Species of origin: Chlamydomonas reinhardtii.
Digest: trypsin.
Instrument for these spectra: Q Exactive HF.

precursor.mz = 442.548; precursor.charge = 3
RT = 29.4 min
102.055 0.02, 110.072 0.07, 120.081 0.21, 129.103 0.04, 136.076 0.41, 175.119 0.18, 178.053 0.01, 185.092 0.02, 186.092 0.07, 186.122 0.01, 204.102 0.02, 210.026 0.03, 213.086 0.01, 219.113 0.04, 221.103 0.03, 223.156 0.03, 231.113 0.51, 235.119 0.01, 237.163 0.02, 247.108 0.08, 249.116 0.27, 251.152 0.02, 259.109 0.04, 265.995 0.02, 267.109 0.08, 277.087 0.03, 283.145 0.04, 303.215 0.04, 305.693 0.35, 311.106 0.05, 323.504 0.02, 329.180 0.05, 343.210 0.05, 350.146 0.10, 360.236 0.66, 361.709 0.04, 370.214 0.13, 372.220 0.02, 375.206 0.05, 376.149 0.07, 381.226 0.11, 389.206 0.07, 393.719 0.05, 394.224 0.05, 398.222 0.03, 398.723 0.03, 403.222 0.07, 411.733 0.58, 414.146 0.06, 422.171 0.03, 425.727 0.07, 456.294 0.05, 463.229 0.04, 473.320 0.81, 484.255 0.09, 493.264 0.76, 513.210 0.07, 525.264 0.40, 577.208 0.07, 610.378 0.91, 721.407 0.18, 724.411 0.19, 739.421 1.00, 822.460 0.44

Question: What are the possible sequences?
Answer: EFYM[+15.9949]EHIGKR, almost certain

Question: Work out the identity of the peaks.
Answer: 739.421 [y6+]; 610.378 [y5+]; 473.320 [y4+]; 493.264 [y8-CH4SO++]; 360.236 [y3+]; 822.460 [y7-CH4SO+]; 136.076 [immonium Y]; 525.264 [y8++]; 305.693 [y5++]; 120.081 [immonium F]; 721.407 [y6-H2O+]; 175.119 [y1+]; 370.214 [y6++]; 267.109 [internal EH]; 577.208 [internal YM[+15.9949]EH]; 110.072 [immonium H]; 414.146 [internal M[+15.9949]EH]; 343.210 [y3-NH3+]; 456.294 [y4-NH3+]; 311.106 [internal YM[+15.9949]]; 303.215 [y2+]; 259.109 [b2-H2O+]; 422.171 [b3-H2O+]; 223.156 [internal HI-CO]; 277.087 [internal M[+15.9949]E]; 251.152 [internal HI]; 102.055 [a1+]; 237.163 [y4++]

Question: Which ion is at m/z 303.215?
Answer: m/z 303.215 is due to y2+, that is, the last 2 residues (KR), charge 1+.

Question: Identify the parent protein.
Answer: Cytochrome c oxidase subunit 3 (cox3, Q9FV97), residues 122 to 131.

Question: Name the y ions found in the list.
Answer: y1, y2, y3, y4, y5, y6 and y8.